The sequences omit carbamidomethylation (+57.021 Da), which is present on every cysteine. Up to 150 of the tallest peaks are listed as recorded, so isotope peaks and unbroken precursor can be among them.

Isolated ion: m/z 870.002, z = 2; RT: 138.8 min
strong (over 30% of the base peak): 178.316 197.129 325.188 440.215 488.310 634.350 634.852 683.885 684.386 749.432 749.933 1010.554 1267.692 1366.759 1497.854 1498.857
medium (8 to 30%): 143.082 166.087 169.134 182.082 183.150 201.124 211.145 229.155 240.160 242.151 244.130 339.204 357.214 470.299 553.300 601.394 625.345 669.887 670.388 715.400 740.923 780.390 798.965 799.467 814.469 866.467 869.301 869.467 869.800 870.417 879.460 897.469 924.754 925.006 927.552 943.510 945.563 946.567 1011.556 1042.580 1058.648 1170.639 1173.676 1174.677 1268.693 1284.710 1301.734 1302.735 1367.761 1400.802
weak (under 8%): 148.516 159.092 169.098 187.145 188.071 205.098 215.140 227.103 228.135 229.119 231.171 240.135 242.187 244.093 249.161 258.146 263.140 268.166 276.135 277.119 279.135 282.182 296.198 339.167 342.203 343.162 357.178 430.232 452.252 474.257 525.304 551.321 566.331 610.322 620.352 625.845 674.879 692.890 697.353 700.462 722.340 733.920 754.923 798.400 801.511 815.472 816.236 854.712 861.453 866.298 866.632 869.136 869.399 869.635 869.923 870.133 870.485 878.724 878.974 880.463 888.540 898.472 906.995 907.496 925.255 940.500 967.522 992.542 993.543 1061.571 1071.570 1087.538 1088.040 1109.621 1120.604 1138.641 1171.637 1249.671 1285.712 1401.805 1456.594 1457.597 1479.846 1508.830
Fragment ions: 231.171 [y2], 488.310 [y4], 601.394 [y5], 700.462 [y6], 801.511 [y7], 888.540 [y8], 945.563 [y9], 1058.648 [y10], 1173.676 [y11], 1301.734 [y12], 1400.802 [y13], 1497.854 [y14], 749.432 [y14²⁺], 798.965 [y15²⁺], 143.082 [b2], 242.151 [b3], 339.204 [b4], 566.331 [b6], 1508.830 [b15], 754.923 [b15²⁺], 342.203 [y3-H2O], 470.299 [y4-H2O], 927.552 [y9-H2O], 1284.710 [y12-NH3], 1479.846 [y14-H2O], 740.923 [y14-NH3²⁺], 1120.604 [b12-H2O], 240.135 [int. LGS-H2O], 258.146 [int. LGS], 268.166 [int. AVP], 296.198 [int. VPV], 325.188 [int. PVQ], 343.162 [int. VQD], 357.178 [int. QDL], 357.214 [int. KEV], 440.215 [int. PVQD], 553.300 [int. PVQDL], 610.322 [int. PVQDLG], 749.933 [y14²⁺ M+1], 799.467 [y15²⁺ M+1], 946.567 [y9 M+1], 1174.677 [y11 M+1], 1285.712 [y12-NH3 M+1], 1302.735 [y12 M+1], 1401.805 [y13 M+1], 1498.857 [y14 M+1]
Proposed sequence: AAVPVQDLGSTVIKEVL
Probability correct: 0.99
Modifications: none
Chemical formula: C78H135N19O25
Share of listed intensity explained: 39%
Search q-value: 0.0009

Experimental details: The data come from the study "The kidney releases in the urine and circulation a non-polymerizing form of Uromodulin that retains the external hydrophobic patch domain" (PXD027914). Species sampled: Homo sapiens. Experimental condition: method: Orbitrap Fusion Lumos, chymotrypsin digest, EThcD. Proteolytic enzyme: chymotrypsin. Peptide fragmentation: HCD.